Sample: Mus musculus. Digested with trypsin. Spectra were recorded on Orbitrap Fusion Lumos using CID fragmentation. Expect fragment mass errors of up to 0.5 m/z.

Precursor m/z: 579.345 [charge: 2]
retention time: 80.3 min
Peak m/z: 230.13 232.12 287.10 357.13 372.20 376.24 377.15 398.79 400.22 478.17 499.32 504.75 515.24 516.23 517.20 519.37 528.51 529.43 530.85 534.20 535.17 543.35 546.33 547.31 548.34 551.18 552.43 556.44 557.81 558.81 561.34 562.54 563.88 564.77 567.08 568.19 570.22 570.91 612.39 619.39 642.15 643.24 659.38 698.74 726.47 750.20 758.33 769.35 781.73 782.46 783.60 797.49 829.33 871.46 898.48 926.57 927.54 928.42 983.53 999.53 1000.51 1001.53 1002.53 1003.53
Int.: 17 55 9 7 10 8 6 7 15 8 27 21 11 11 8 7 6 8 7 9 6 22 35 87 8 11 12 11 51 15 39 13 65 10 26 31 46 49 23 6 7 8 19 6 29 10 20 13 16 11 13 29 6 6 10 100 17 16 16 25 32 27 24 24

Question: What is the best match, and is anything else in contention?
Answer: (tmt)-GLVLNAEGR (0.99)

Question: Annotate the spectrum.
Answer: {"y2": 232.12, "b1": 287.10, "a2": 372.20, "b2": 400.22, "b3": 499.32, "y5": 546.33, "prec-H2O 2+": 570.22, "b4": 612.39, "y6": 659.38, "b5": 726.47, "y7": 758.33, "b6": 797.49, "y8": 871.46, "b7": 926.57, "b7 M+1": 927.54, "b8": 983.53}

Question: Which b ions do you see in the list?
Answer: b1, b2, b3, b4, b5, b6, b7 and b8.

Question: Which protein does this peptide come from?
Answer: Fibronectin type III domain-containing protein 1 (Fndc1, A0A6I8MWX0), residues 1299 to 1307.